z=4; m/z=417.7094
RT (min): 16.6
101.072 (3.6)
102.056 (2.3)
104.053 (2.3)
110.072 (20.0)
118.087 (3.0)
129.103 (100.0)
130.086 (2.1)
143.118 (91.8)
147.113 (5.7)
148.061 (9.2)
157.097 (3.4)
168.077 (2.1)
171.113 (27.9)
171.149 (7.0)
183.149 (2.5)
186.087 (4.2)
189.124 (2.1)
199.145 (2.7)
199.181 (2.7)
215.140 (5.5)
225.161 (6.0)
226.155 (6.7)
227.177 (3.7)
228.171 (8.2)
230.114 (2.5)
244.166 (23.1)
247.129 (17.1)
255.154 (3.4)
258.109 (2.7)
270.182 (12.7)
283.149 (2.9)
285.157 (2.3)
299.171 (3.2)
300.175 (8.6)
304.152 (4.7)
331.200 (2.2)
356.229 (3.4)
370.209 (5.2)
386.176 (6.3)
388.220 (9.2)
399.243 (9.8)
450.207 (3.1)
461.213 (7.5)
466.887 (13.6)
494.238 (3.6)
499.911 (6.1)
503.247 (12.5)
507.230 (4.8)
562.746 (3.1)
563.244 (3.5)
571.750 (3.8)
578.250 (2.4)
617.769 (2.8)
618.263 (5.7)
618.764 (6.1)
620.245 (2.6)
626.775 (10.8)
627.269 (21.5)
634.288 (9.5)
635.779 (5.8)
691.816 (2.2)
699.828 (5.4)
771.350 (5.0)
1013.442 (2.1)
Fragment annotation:
y1	147.113
y2	244.166
y3	331.200
y4	388.220
y5	503.247
y6	634.288
y7	771.350
y7^2+	386.176
y9^2+	450.207
y10	1013.442
y10^2+	507.230
y11^2+	571.750
y12^2+	635.779
y13^2+	699.828
y13^3+	466.887
y14^3+	499.911
b2	171.113
b3	270.182
y1-H2O	129.103
y1-NH3	130.086
y2-H2O	226.155
y3-H2O^2+	157.097
y4-H2O	370.209
y11-H2O^2+	562.746
y12-H2O^2+	626.775
y12-NH3^2+	627.269
a2	143.118
internal-VV-CO	171.149
internal-VV	199.145
internal-VK	228.171
internal-QE-CO	230.114
internal-QE	258.109
internal-VKQ	356.229
imm. Q	101.072
imm. E	102.056
imm. M	104.053
imm. H	110.072
y11-H2O^2+ isotope	563.244
Potential peptides: {"AVVKQENGAHMN[Deamidated]GSPK": 0.99}
Modifications: deamidation on N12
Theoretical neutral mass: 1666.8097 Da
Precursor error: -0.7 ppm
Matched intensity: 79%
Backbone bonds with an ion: 13 of 15
Source protein: Anamorsin homolog (Mp_5g14280, A0AAF6BI97)
Residues: 180-195
Species: Marchantia polymorpha
Measured neutral mass: 1666.808 Da
Residues whose order the peaks leave open: A1-V2, G8-A9

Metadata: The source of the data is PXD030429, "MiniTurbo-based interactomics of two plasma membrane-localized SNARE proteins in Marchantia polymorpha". The sample derives from Marchantia polymorpha. Digestion: trypsin. Data were collected with HCD fragmentation on Q Exactive.